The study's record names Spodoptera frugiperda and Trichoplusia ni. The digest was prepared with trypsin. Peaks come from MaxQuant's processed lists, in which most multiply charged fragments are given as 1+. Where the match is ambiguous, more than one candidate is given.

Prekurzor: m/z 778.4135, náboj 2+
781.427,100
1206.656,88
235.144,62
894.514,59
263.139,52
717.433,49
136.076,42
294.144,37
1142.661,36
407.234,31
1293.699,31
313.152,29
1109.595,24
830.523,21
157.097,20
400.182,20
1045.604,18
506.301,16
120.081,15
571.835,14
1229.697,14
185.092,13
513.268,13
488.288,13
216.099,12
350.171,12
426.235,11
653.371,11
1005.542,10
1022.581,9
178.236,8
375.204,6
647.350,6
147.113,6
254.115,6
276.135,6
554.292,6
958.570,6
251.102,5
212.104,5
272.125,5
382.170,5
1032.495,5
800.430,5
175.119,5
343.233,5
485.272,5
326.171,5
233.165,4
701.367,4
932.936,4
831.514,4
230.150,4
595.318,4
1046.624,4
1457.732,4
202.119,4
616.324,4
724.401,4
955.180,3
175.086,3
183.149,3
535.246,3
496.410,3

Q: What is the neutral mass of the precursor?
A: 1554.812 Da; that is (m/z − 1.00728) times 2.

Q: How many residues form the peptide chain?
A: Residues: 14.

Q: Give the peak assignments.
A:
147.113 y1 +K
294.144 y2 +M[+15.9949]
407.234 y3 +L
506.301 y4 +V
653.371 y5 +F
724.401 y6 +A
781.427 y7 +G
894.514 y8 +I
1022.581 y9 +Q
1109.595 y10 +S
1206.656 y11 +P
1293.699 y12 +S
647.350 y12(2+)
263.139 b2 +VY
350.171 b3 +S
230.150 y2-CH4SO
343.233 y3-CH4SO
488.288 y4-H2O
717.433 y7-CH4SO
958.570 y9-CH4SO
1005.542 y9-NH3
1045.604 y10-CH4SO
1142.661 y11-CH4SO
595.318 y11-NH3(2+)
1229.697 y12-CH4SO
235.144 a2
157.097 int(SP-CO)
185.092 int(SP)
216.099 int(SQ)
251.102 int(YS)
254.115 int(SPS-H2O)
272.125 int(SPS)
276.135 int(GAF)
313.152 int(PSQ)
375.204 int(GAFV)
400.182 int(SPSQ)
426.235 int(PSQI)
554.292 int(PSQIGA)
120.081 immonium F
136.076 immonium Y

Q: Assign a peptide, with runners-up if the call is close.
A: VYSPSQIGAFVLM[+15.9949]K
Chance of being right: 99%

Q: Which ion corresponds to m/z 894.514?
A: m/z 894.514 represents y8, namely the last 8 residues (IGAFVLMK), charge 1+.

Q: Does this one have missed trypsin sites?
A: Count: 0.

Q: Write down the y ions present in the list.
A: y1, y2, y3, y4, y5, y6, y7, y8, y9, y10, y11 and y12.

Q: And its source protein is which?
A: Heat shock 70 kDa protein cognate 5 (LOC118278928, A0A5Q0TYX6, Spodoptera frugiperda), residues 167 to 180; number of other genes with the same peptide: 4.